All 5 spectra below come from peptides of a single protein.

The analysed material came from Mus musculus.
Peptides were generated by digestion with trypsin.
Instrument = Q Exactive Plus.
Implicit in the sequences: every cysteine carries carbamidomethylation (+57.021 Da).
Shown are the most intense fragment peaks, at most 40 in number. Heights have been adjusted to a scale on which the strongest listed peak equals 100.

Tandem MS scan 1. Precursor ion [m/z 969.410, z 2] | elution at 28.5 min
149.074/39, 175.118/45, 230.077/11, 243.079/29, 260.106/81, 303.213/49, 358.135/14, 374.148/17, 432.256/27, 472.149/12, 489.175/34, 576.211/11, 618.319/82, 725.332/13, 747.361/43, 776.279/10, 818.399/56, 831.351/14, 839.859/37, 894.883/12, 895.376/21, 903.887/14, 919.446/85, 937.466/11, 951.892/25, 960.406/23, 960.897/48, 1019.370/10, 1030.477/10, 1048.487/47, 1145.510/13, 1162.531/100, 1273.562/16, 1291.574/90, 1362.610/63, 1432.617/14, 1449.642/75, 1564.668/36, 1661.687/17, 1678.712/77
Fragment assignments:
m/z 175.118: y1
m/z 303.213: y2
m/z 432.256: y3
m/z 618.319: y5
m/z 747.361: y6
m/z 818.399: y7
m/z 919.446: y8
m/z 1048.487: y9
m/z 1162.531: y10
m/z 1291.574: y11
m/z 1362.610: y12
m/z 1449.642: y13
m/z 725.332: y13++
m/z 1564.668: y14
m/z 1678.712: y15
m/z 839.859: y15++
m/z 903.887: y16++
m/z 260.106: b2
m/z 374.148: b3
m/z 489.175: b4
m/z 576.211: b5
m/z 776.279: b7
m/z 1019.370: b9
m/z 1030.477: y9-H2O
m/z 1145.510: y10-NH3
m/z 1273.562: y11-H2O
m/z 1432.617: y13-NH3
m/z 1661.687: y15-NH3
m/z 831.351: y15-NH3++
m/z 894.883: y16-H2O++
m/z 895.376: y16-NH3++
m/z 243.079: b2-NH3
m/z 472.149: b4-NH3
m/z 960.406: prec-H2O++
m/z 960.897: prec-NH3++
m/z 230.077: int ND
m/z 358.135: int QND
Candidates, best first: {"MQNDSAENETAEGEEKR": 0.99}

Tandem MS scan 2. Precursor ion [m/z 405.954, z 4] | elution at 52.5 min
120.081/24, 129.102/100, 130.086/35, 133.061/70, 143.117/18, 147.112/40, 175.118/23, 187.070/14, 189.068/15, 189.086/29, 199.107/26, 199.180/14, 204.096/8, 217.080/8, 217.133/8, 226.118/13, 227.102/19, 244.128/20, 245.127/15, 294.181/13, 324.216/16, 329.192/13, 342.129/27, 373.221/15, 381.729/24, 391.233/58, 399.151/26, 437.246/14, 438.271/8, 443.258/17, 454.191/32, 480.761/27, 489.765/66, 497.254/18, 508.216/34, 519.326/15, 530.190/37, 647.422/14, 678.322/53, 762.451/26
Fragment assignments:
m/z 147.112: y1
m/z 294.181: y2
m/z 391.233: y3
m/z 519.326: y4
m/z 647.422: y5
m/z 324.216: y5++
m/z 762.451: y6
m/z 381.729: y6++
m/z 489.765: y8++
m/z 497.254: y13+++
m/z 530.190: b5
m/z 129.102: y1-H2O
m/z 130.086: y1-NH3
m/z 373.221: y3-H2O
m/z 437.246: y7-H2O++
m/z 480.761: y8-H2O++
m/z 189.086: int SE-CO
m/z 199.107: int PE-CO
m/z 217.080: int SE
m/z 217.133: int PF-CO
m/z 227.102: int PE
m/z 244.128: int DK
m/z 245.127: int PF
m/z 342.129: int PED
m/z 399.151: int PEDG
m/z 120.081: imm F
Candidates, best first: {"MPEDGLSEDKKPFK": 0.99}

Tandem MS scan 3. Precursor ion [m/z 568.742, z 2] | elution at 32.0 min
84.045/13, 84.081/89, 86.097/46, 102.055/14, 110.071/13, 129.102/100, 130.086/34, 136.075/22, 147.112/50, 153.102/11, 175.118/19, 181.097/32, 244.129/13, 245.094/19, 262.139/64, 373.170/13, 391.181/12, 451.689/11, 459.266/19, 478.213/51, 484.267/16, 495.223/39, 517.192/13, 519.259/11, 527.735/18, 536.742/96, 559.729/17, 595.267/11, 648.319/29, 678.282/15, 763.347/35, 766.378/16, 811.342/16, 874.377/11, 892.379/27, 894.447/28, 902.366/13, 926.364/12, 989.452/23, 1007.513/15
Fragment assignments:
m/z 147.112: y1
m/z 262.139: y2
m/z 391.181: y3
m/z 478.213: y4
m/z 648.319: y6
m/z 763.347: y7
m/z 892.379: y8
m/z 495.223: y9++
m/z 245.094: b2
m/z 129.102: y1-H2O
m/z 130.086: y1-NH3
m/z 244.129: y2-H2O
m/z 373.170: y3-H2O
m/z 874.377: y8-H2O
m/z 181.097: b2-CH4SO
m/z 595.267: b6-CH4SO
m/z 811.342: b8-CH4SO
m/z 536.742: prec-CH4SO++
m/z 84.045: imm E-H2O
m/z 84.081: imm K-NH3
m/z 86.097: imm L/I
m/z 102.055: imm E
Candidates, best first: {"M(ox)PEDGLSEDK": 0.99}

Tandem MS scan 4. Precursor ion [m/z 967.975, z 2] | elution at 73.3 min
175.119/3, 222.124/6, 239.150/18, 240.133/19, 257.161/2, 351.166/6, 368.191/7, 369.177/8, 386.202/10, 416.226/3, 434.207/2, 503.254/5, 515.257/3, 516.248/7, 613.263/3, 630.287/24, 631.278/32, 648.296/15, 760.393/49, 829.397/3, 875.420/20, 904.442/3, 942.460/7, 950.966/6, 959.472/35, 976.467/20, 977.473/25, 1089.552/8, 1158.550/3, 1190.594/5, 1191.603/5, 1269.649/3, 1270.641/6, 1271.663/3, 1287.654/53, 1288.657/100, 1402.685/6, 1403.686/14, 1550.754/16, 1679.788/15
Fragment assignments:
m/z 175.119: y1
m/z 416.226: y4
m/z 503.254: y5
m/z 760.393: y8
m/z 875.420: y9
m/z 976.467: y10
m/z 1089.552: y11
m/z 1190.594: y12
m/z 1287.654: y13
m/z 1402.685: y14
m/z 257.161: b2
m/z 386.202: b3
m/z 648.296: b5
m/z 959.472: b8
m/z 1269.649: y13-H2O
m/z 1270.641: y13-NH3
m/z 239.150: b2-H2O
m/z 240.133: b2-NH3
m/z 368.191: b3-H2O
m/z 369.177: b3-NH3
m/z 515.257: b4-H2O
m/z 516.248: b4-NH3
m/z 630.287: b5-H2O
m/z 631.278: b5-NH3
m/z 942.460: b8-NH3
m/z 1191.603: y12 iso1
Candidates, best first: {"QKEFDPTITDGSLSGPSR": 0.99}

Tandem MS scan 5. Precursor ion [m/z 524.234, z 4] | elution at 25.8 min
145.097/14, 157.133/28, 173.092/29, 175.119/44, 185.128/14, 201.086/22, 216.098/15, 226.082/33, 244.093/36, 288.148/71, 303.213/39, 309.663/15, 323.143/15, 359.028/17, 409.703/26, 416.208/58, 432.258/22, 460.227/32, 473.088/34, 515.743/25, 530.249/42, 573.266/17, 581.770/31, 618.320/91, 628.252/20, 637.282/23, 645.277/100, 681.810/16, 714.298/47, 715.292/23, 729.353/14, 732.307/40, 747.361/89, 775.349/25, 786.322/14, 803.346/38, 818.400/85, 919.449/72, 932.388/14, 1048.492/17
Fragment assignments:
m/z 175.119: y1
m/z 303.213: y2
m/z 432.258: y3
m/z 618.320: y5
m/z 309.663: y5++
m/z 747.361: y6
m/z 818.400: y7
m/z 409.703: y7++
m/z 919.449: y8
m/z 460.227: y8++
m/z 1048.492: y9
m/z 581.770: y10++
m/z 681.810: y12++
m/z 288.148: b2
m/z 416.208: b3
m/z 530.249: b4
m/z 645.277: b5
m/z 323.143: b5++
m/z 732.307: b6
m/z 803.346: b7
m/z 932.388: b8
m/z 729.353: y6-H2O
m/z 515.743: y9-H2O++
m/z 637.282: y11-H2O++
m/z 628.252: b5-NH3
m/z 714.298: b6-H2O
m/z 786.322: b7-NH3
m/z 775.349: a7
m/z 145.097: int TA-CO
m/z 173.092: int TA
m/z 201.086: int AE
m/z 216.098: int EN-CO
m/z 226.082: int EN-H2O
m/z 244.093: int EN
Candidates, best first: {"RMQNDSAENETAEGEEKR": 0.99}

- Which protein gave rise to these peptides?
  Caldesmon 1 (Cald1, E9QA15).

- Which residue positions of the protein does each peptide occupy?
  QKEFDPTITDGSLSGPSR (118-135), RMQNDSAENETAEGEEKR (136-153), MQNDSAENETAEGEEKR (137-153), MPEDGLSEDK (598-607), MPEDGLSEDKKPFK (598-611).

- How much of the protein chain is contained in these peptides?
  50 of 768 residues, which is 7%.